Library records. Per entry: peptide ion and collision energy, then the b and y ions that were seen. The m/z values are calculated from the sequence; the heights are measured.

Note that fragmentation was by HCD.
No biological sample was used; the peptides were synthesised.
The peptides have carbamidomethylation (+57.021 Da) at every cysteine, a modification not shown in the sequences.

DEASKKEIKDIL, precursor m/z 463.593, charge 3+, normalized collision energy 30
- 132.102 | 340 "y(1)",
- 245.077 | 441 "b(2)",
- 245.186 | 82 "y(2)",
- 316.114 | 58 "b(3)",
- 394.693 | 14 "b(7)^2+",
- 403.146 | 16 "b(4)",
- 429.768 | 24 "y(7)^2+",
- 488.308 | 77 "y(4)",
- 493.816 | 131 "y(8)^2+",
- 515.282 | 76 "b(9)^2+",
- 537.332 | 244 "y(9)^2+",
- 572.850 | 999 "y(10)^2+",
- 601.392 | 56 "y(5)",
- 629.338 | 211 "b(11)^2+",
- 637.372 | 129 "y(11)^2+",
- 730.435 | 68 "y(6)",
- 858.529 | 66 "y(7)"

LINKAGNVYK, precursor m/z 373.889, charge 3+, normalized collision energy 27
- 147.113 | 156 "y(1)",
- 227.175 | 97 "b(2)",
- 310.176 | 149 "y(2)",
- 341.218 | 15 "b(3)",
- 390.224 | 183 "y(7)^2+",
- 409.245 | 51 "y(3)",
- 447.246 | 999 "y(8)^2+",
- 503.788 | 566 "y(9)^2+",
- 523.287 | 24 "y(4)",
- 580.309 | 195 "y(5)",
- 651.346 | 487 "y(6)",
- 711.415 | 11 "b(7)",
- 779.441 | 143 "y(7)",
- 810.483 | 10 "b(8)",
- 893.484 | 47 "y(8)"

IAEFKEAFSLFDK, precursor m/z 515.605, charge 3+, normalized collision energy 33
- 147.113 | 365 "y(1)",
- 185.128 | 503 "b(2)",
- 262.140 | 435 "y(2)",
- 314.171 | 51 "b(3)",
- 409.208 | 476 "y(3)",
- 522.292 | 192 "y(4)",
- 542.787 | 312 "y(9)^2+",
- 609.324 | 406 "y(5)",
- 616.322 | 384 "y(10)^2+",
- 680.843 | 222 "y(11)^2+",
- 716.361 | 999 "y(12)^2+",
- 756.393 | 316 "y(6)",
- 789.414 | 112 "b(7)",
- 827.430 | 448 "y(7)",
- 956.472 | 606 "y(8)",
- 1023.515 | 54 "b(9)",
- 1084.567 | 198 "y(9)",
- 1231.636 | 73 "y(10)"

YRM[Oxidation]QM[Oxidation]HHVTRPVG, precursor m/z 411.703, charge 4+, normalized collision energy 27
- 234.107 | 51 "b(3)^2+",
- 272.160 | 59 "y(3)",
- 298.136 | 65 "b(4)^2+",
- 301.503 | 17 "y(8)^3+",
- 314.692 | 145 "y(6)^2+",
- 320.172 | 169 "b(2)",
- 339.478 | 80 "b(7)^3+",
- 383.222 | 423 "y(7)^2+",
- 393.201 | 82 "y(10)^3+",
- 406.183 | 27 "b(9)^3+",
- 428.262 | 177 "y(4)",
- 440.184 | 38 "b(6)^2+",
- 442.213 | 47 "y(11)^3+",
- 451.751 | 402 "y(8)^2+",
- 458.217 | 40 "b(10)^3+",
- 490.568 | 34 "b(11)^3+",
- 494.247 | 433 "y(12)^3+",
- 508.713 | 271 "b(7)^2+",
- 523.591 | 80 "b(12)^3+",
- 525.269 | 168 "y(9)^2+",
- 529.309 | 999 "y(5)",
- 558.247 | 26 "b(8)^2+",
- 595.266 | 64 "b(4)",
- 628.378 | 350 "y(6)",
- 765.437 | 107 "y(7)",
- 879.360 | 94 "b(6)"

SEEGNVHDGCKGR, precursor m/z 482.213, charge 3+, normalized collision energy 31
- 175.119 | 53 "y(1)",
- 217.082 | 433 "b(2)",
- 232.140 | 42 "y(2)",
- 289.147 | 51 "y(5)^2+",
- 346.124 | 34 "b(3)",
- 346.661 | 21 "y(6)^2+",
- 360.235 | 32 "y(3)",
- 415.190 | 259 "y(7)^2+",
- 464.725 | 107 "y(8)^2+",
- 521.746 | 61 "y(9)^2+",
- 550.257 | 542 "y(10)^2+",
- 577.287 | 192 "y(5)",
- 614.778 | 999 "y(11)^2+",
- 679.299 | 90 "y(12)^2+",
- 692.314 | 218 "y(6)",
- 829.373 | 204 "y(7)",
- 928.442 | 25 "y(8)"

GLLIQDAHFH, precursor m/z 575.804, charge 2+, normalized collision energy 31
- 156.077 | 290 "y(1)",
- 171.113 | 487 "b(2)",
- 284.197 | 999 "b(3)",
- 303.145 | 228 "y(2)",
- 377.667 | 97 "y(6)^2+",
- 397.281 | 58 "b(4)",
- 434.209 | 228 "y(7)^2+",
- 440.204 | 190 "y(3)",
- 490.751 | 148 "y(8)^2+",
- 511.241 | 253 "y(4)",
- 626.268 | 400 "y(5)",
- 711.404 | 767 "b(7)",
- 754.327 | 570 "y(6)",
- 867.411 | 626 "y(7)",
- 980.495 | 185 "y(8)",
- 995.531 | 36 "b(9)"